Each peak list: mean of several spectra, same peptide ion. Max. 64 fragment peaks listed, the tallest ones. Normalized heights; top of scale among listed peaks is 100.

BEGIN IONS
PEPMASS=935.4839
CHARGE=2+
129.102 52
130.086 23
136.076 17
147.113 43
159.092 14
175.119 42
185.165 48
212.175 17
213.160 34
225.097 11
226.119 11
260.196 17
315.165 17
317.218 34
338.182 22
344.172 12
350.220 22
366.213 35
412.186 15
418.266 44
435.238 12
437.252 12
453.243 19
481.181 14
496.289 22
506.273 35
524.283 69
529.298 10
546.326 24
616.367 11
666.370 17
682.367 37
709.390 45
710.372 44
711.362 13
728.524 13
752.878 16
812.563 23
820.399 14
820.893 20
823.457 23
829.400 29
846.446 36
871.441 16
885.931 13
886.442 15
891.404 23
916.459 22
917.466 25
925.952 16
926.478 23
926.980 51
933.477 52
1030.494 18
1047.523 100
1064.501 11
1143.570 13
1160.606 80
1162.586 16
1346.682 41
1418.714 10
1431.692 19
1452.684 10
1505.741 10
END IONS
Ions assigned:
| m/z | ion |
|---|---|
| 129.102 | y1-H2O |
| 130.086 | y1-NH3 |
| 136.076 | Imm-Y |
| 147.113 | y1 |
| 159.092 | Imm-W |
| 185.165 | a2 |
| 213.160 | b2 |
| 225.097 | int SH |
| 260.196 | y2 |
| 315.165 | int LNS |
| 317.218 | y3 |
| 366.213 | b3 |
| 418.266 | y4 |
| 435.238 | b4-H2O |
| 453.243 | b4 |
| 496.289 | a5 |
| 506.273 | b5-H2O |
| 524.283 | b5 |
| 529.298 | y5-NH3 |
| 546.326 | y5 |
| 709.390 | y6 |
| 752.878 | y13++ |
| 820.399 | y14-H2O++ |
| 820.893 | y14-NH3++ |
| 829.400 | y14++ |
| 846.446 | y7 |
| 916.459 | y8-NH3 |
| 917.466 | y8-NH3 M+1 |
| 926.478 | parent-H2O++ |
| 926.980 | parent-NH3++ |
| 933.477 | y8 |
| 1030.494 | y9-NH3 |
| 1047.523 | y9 |
| 1143.570 | b10-H2O |
| 1160.606 | y10 |
| 1346.682 | y11 |
| 1452.684 | b12 |
Rank 1: VLH[+15.9949]SAWLNSHYQTGLK (99%)
Intensity explained: 70%
Bonds covered: 14 of 15
Organism: Escherichia coli
Residues whose order the peaks leave open: V1-L2

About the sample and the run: Sample from Escherichia coli. Fragmentation was carried out by HCD.